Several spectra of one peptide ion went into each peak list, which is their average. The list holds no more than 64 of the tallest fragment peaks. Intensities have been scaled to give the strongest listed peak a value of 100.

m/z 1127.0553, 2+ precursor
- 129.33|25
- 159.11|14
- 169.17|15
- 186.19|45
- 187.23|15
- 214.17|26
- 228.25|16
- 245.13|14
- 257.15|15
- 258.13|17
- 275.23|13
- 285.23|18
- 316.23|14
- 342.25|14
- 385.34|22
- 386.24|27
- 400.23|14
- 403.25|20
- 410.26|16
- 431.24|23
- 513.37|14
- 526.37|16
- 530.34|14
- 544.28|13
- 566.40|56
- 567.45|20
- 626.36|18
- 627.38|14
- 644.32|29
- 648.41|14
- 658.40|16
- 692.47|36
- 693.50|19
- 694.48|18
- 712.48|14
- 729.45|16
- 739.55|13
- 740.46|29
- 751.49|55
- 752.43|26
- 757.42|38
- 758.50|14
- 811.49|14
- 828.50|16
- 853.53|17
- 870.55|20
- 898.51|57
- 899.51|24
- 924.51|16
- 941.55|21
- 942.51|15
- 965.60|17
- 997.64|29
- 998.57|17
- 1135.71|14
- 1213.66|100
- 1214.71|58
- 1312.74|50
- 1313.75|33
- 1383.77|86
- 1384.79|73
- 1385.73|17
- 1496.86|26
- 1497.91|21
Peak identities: y2 = 275.23 | y3 = 403.25 | y4 = 566.40 | y6 = 751.49 | y7 = 898.51 | y8 = 997.64 | y10 = 1213.66 | y11 = 1312.74 | y12 = 1383.77 | y12²⁺ = 692.47 | y13 = 1496.86 | b2 = 214.17 | b3 = 285.23 | b4 = 400.23 | b6 = 644.32 | b7 = 757.42 | b8 = 870.55 | b9 = 941.55 | y2-NH3 = 258.13 | y3-H2O = 385.34 | y3-NH3 = 386.24 | b6-H2O = 626.36 | b7-NH3 = 740.46 | b8-NH3 = 853.53 | b9-NH3 = 924.51 | a2 = 186.19 | a7 = 729.45 | a3 or y2-H2O = 257.15 | y4+i = 567.45 | y6+i = 752.43 | b7+i = 758.50 | y7+i = 899.51 | b9+i = 942.51 | y8+i = 998.57 | y10+i = 1214.71 | y11+i = 1313.75 | y12+i = 1384.79 | y13+i = 1497.91
Possible peptides:
  NVADEDLIAVSEVFGQYQQK (99%)
Chemical formula: C99H153N25O35 | Explained intensity: 75% | Bond coverage: 14 of 19

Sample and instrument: The sample under study is from Zea mays. Tandem mass spectra were obtained by HCD. Low-resolution MS/MS; allow 0.5 m/z on fragment masses.